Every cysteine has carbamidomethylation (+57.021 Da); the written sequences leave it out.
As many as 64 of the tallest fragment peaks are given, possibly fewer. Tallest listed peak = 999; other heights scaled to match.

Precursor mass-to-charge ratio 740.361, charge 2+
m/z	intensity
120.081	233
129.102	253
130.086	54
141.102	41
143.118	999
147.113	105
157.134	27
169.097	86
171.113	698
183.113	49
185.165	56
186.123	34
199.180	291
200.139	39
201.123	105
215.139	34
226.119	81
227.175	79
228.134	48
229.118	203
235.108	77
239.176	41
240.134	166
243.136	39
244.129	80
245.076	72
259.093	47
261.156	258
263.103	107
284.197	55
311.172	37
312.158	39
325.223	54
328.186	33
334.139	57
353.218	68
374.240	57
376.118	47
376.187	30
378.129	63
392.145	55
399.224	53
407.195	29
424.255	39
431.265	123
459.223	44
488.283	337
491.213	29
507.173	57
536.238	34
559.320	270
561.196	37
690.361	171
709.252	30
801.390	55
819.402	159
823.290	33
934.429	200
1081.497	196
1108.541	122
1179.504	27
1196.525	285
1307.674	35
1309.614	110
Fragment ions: 147.113 = y1 +K | 261.156 = y2 +N | 374.240 = y3 +L | 431.265 = y4 +G | 488.283 = y5 +G | 559.320 = y6 +A | 690.361 = y7 +M | 819.402 = y8 +E | 934.429 = y9 +D | 1081.497 = y10 +F | 1196.525 = y11 +D | 1309.614 = y12 +I | 171.113 = b2 +AV | 284.197 = b3 +I | 399.224 = b4 +D | 129.102 = y1-18 | 130.086 = y1-17 | 244.129 = y2-17 | 801.390 = y8-18 | 1179.504 = y11-17 | 143.118 = a2 | 200.139 = LN-28 internal | 201.123 = ID-28 internal | 228.134 = LN internal | 229.118 = ID internal | 235.108 = DF-28 internal | 245.076 = DE internal | 263.103 = DF internal | 328.186 = VID internal | 376.118 = DEM internal | 376.187 = IDF internal | 378.129 = DFD internal | 392.145 = FDE internal | 491.213 = IDFD internal | 507.173 = DFDE internal | 120.081 = imm(F)
Likeliest peptide: AVIDFDEMAGGLNK [very high, 99%]
PTMs: none
Formula: C64H102N16O22S
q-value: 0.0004
Precursor neutral mass: 1478.707 Da
Order not fixed by the main ion series: A1-V2

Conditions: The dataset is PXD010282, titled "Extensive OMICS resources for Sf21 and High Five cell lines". Organisms in this study: Spodoptera frugiperda and Trichoplusia ni. Experimental condition: strain: Sf21; material: cells; extract: tryptic peptides, high pH reversed-phase prefractionated; method: MaxQuant Andromeda peak list, HCD FTMS. Proteolysis was carried out with trypsin. Peaks come from MaxQuant's processed lists, in which most multiply charged fragments are given as 1+.